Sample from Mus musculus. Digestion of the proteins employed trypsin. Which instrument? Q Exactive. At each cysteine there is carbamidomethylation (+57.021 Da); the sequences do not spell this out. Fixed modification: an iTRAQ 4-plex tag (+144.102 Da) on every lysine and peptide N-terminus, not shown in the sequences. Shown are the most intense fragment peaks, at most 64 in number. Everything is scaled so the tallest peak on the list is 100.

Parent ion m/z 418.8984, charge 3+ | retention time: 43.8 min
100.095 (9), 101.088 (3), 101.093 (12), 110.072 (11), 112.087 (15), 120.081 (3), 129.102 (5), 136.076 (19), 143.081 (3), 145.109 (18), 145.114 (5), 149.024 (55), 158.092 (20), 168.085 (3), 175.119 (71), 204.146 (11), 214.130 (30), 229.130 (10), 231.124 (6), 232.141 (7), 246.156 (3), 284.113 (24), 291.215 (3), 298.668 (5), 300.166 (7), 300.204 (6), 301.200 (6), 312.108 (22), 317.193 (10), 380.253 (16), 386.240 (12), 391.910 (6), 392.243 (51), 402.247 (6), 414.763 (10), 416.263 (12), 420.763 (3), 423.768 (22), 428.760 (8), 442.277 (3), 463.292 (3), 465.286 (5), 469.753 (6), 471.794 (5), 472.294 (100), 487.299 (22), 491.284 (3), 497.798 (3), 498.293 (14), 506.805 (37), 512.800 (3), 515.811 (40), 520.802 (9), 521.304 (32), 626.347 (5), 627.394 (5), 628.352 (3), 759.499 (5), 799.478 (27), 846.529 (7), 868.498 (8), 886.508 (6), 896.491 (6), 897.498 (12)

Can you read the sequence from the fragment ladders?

The precursor ion (m/z 418.8984, charge 3+) has a neutral mass of 1253.673 Da.

The y series goes from the C-terminus, and its starting value is water plus a proton (19.018):
y1 175.119: +156.101 = R
y2 246.156: +71.037 = A
y3 317.193: +71.037 = A
y4 416.263: +99.070 = V
y5 487.299: +71.036 = A
y6 759.499: +272.200 = K(+144.10)
y7 846.529: +87.030 = S
Gap from the last y ion to MH+: 408.15 = a stretch that the mass alone does not identify

That gives <408.15>SKAVAAR; these steps do not settle the rest.

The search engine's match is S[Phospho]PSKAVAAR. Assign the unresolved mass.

408.15: [iTRAQ4plex]-S[Phospho]P, 408.153 by calculation
Calculated mass 1253.674 Da; observed 1253.673 Da.

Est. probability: 0.98
Peak identities: 175.119 = y1; 246.156 = y2; 317.193 = y3; 416.263 = y4; 487.299 = y5; 759.499 = y6; 380.253 = y6^2; 846.529 = y7; 423.768 = y7^2; 472.294 = y8^2; 312.108 = b1; 469.753 = b6^2; 158.092 = y1-NH3; 229.130 = y2-NH3; 300.166 = y3-NH3; 414.763 = y7-H2O^2; 463.292 = y8-H2O^2; 420.763 = b6-H3PO4^2; 284.113 = a1; 386.240 = parent-H3PO4^3; 143.081 = internal-AA; 627.394 = internal-PSKAV; 112.087 = R-NH3 immonium; 145.109 = intact tag